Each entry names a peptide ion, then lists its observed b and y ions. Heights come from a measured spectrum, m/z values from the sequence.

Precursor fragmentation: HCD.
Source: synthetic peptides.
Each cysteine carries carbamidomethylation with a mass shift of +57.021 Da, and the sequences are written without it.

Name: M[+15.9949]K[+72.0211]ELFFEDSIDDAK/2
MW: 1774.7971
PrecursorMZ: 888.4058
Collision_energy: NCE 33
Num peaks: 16
147.113 346 y1
218.150 339 y2
333.177 235 y3
348.159 999 b2
448.204 487 y4
477.201 957 b3
561.288 188 y5
590.285 198 b4
648.320 368 y6
737.354 75 b5
763.347 247 y7
892.389 199 y8
1039.458 561 y9
1186.526 531 y10
1299.610 340 y11
1428.653 197 y12

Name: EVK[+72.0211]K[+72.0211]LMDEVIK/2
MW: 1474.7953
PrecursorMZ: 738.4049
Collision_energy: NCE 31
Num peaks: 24
147.113 436 y1
229.118 466 b2
260.197 136 y2
302.171 165 y5++
359.265 144 y3
424.233 10 y7++
429.234 308 b3
437.241 8 b6++
488.308 187 y4
524.291 42 y8++
559.276 22 b8++
603.335 325 y5
624.349 250 y9++
629.350 203 b4
665.352 32 b10++
734.375 631 y6
742.435 9 b5
847.459 999 y7
873.475 28 b6
988.502 86 b7
1047.575 539 y8
1117.545 41 b8
1216.613 5 b9
1247.692 132 y9

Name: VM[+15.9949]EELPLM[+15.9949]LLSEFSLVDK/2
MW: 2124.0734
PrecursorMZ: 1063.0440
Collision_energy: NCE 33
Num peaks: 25
147.113 173 y1
247.111 999 b2
262.140 275 y2
361.208 247 y3
376.154 679 b3
474.292 96 y4
505.196 877 b4
561.324 241 y5
618.280 162 b5
708.393 313 y6
715.333 21 b6
754.407 96 y13++
810.949 38 y14++
828.417 26 b7
837.435 153 y7
924.467 513 y8
975.453 37 b8
1037.551 306 y9
1088.537 75 b9
1150.635 290 y10
1297.671 160 y11
1410.755 61 y12
1507.808 806 y13
1620.892 100 y14
1878.977 45 y16

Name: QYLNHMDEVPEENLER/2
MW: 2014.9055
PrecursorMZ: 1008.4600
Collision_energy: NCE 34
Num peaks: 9
175.119 382 y1
531.289 166 y4
886.427 999 y7
985.495 221 y8
1114.537 340 y9
1229.564 540 y10
1360.605 601 y11
1497.664 264 y12
1611.707 293 y13

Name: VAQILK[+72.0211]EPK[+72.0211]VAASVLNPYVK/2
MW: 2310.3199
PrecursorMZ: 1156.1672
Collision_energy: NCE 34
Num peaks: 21
147.113 79 y1
171.113 160 b2
246.181 136 y2
299.171 999 b3
409.245 85 y3
412.255 377 b4
506.297 659 y4
525.340 116 b5
620.340 286 y5
725.456 113 b6
729.422 35 y13++
733.424 209 y6
832.493 75 y7
854.498 54 b7
919.525 175 y8
990.562 132 y9
1061.599 264 y10
1160.667 117 y11
1457.836 735 y13
1586.879 250 y14
1786.995 95 y15

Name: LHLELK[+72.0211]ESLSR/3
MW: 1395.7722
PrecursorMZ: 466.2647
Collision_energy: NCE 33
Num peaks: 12
175.119 373 y1
251.150 721 b2
262.151 302 y2
364.234 416 b3
375.235 232 y3
396.217 23 y6++
462.267 941 y4
493.277 653 b4
591.310 999 y5
606.361 400 b5
791.426 97 y6
806.477 79 b6

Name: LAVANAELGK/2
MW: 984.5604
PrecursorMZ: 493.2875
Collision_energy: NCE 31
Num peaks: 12
147.113 519 y1
204.134 319 y2
284.197 24 b3
317.218 173 y3
351.693 56 y7++
355.234 195 b4
446.261 455 y4
469.277 156 b5
540.314 999 b6
631.341 429 y6
702.378 926 y7
801.446 91 y8

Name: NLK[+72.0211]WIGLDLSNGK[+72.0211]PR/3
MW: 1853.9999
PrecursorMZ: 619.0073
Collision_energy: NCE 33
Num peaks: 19
175.119 174 y1
228.134 82 b2
272.172 353 y2
322.180 28 y5++
392.721 24 b6++
428.250 599 b3
472.288 79 y3
529.309 466 y4
614.330 266 b4
643.352 586 y5
727.414 187 b5
730.384 999 y6
784.435 188 b6
843.468 164 y7
897.519 63 b7
958.495 195 y8
1012.546 57 b8
1128.601 95 y10
1241.685 49 y11

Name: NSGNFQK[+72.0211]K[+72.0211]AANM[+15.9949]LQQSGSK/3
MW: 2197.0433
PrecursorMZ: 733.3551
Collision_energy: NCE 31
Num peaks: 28
147.113 623 y1
202.082 355 b2
234.145 182 y2
259.104 185 b3
291.166 187 y3
373.147 225 b4
378.198 430 y4
504.743 181 y9++
506.257 441 y5
520.215 205 b5
524.757 110 b8++
560.275 122 b9++
575.780 59 y11++
595.794 40 b10++
634.315 911 y6
648.274 186 b6
726.333 279 b12++
747.400 999 y7
775.896 83 y13++
848.390 421 b7
894.435 312 y8
998.991 42 y17++
1008.478 654 y9
1042.507 104 y18++
1048.506 52 b8
1079.515 449 y10
1119.543 66 b9
1150.552 139 y11

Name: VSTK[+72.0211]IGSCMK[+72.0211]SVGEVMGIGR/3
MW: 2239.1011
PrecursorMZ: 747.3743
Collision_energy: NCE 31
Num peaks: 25
175.119 95 y1
232.140 280 y2
267.147 28 y5++
316.681 28 y6++
329.692 9 b6++
345.224 30 y3
402.246 157 y4
488.271 187 b4
502.763 7 y10++
533.286 243 y5
601.356 139 b5
602.821 6 y11++
632.355 298 y6
658.377 171 b6
740.363 34 b13++
745.409 43 b7
761.397 180 y7
818.419 999 y8
876.926 19 y16++
905.440 19 b8
917.487 271 y9
1004.519 404 y10
1033.502 30 b19++
1204.635 104 y11
1495.707 4 y13

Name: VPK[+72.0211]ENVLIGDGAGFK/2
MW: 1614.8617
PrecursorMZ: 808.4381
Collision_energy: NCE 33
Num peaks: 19
147.113 530 y1
197.128 229 b2
294.181 205 y2
351.203 347 y3
397.245 683 b3
422.240 109 y4
479.261 743 y5
526.287 183 b4
594.288 116 y6
640.330 501 b5
651.310 999 y7
739.398 226 b6
758.904 130 y14++
764.394 523 y8
877.478 710 y9
976.546 100 y10
1090.589 293 y11
1219.632 292 y12
1419.748 81 y13

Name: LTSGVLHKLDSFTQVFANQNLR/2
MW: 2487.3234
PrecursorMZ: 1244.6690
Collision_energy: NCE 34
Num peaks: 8
175.119 999 y1
302.171 192 b3
359.193 659 b4
458.261 569 b5
571.345 193 b6
836.499 176 b8
949.583 86 b9
1044.050 100 b19++

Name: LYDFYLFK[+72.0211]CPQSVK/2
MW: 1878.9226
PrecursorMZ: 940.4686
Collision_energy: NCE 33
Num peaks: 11
147.113 143 y1
246.181 52 y2
277.155 268 b2
333.213 169 y3
392.182 683 b3
461.272 151 y4
539.250 209 b4
558.325 999 y5
702.313 68 b5
815.397 35 b6
1065.540 42 y8